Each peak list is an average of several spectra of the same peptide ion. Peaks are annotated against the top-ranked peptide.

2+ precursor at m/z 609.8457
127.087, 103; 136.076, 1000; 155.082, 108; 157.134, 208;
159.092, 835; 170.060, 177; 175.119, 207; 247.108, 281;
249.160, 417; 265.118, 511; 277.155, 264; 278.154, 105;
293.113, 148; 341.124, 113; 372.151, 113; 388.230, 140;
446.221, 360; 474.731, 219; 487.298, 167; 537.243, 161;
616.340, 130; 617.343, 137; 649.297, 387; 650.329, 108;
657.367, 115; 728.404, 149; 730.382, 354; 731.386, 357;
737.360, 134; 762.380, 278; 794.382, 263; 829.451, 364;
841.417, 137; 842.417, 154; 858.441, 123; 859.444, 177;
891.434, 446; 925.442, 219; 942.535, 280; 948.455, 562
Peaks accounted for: 136.08: imm(Y); 175.12: y1; 249.16: a2; 277.16: b2; 278.15: b2 iso1; 657.37: y6; 728.40: y7; 829.45: y8; 942.54: y9
Best hit: IYITATQPGVR (99%)
Chemical formula: C55H91N15O16
Calculated mass: 1217.6768 Da
Backbone bonds with an ion: 5 of 10

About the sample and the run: In terms of species, the sample is from Escherichia coli. Precursor fragmentation: HCD.